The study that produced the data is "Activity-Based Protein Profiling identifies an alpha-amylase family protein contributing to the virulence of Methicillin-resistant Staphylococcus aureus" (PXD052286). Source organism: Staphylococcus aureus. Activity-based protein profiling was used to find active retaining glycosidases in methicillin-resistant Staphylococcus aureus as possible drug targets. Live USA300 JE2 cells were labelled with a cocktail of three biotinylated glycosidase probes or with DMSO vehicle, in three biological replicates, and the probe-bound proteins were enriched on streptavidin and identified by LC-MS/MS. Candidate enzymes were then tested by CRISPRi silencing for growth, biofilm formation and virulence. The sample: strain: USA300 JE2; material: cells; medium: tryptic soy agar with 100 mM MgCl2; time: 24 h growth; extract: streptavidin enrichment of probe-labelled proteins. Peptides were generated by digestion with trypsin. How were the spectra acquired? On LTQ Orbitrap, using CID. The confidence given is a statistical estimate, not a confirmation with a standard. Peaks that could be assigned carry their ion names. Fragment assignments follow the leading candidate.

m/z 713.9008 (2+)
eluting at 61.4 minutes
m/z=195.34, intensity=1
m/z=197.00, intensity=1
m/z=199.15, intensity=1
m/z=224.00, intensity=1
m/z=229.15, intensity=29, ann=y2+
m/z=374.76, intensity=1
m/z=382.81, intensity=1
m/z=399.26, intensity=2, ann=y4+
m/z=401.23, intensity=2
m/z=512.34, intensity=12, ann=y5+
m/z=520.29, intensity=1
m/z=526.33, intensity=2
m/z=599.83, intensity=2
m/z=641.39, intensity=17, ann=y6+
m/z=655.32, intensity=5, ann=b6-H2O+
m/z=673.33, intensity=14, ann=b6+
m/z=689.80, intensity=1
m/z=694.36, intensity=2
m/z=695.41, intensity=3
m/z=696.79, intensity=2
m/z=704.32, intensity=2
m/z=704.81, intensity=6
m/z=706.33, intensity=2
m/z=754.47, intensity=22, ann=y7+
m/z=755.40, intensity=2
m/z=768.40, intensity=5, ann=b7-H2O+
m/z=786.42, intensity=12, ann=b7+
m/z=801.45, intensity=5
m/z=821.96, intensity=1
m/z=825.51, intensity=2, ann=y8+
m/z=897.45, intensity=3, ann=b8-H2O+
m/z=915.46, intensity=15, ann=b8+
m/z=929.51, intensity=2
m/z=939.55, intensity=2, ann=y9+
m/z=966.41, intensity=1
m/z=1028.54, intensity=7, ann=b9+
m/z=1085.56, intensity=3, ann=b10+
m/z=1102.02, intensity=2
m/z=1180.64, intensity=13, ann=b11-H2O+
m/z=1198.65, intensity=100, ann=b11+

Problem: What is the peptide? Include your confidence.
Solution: WTSINALELGIPL, 0.98

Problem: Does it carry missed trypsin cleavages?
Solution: No missed cleavages.

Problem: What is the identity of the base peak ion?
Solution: m/z 1198.65 is b11+: the first 11 residues (WTSINALELGI), charge 1+.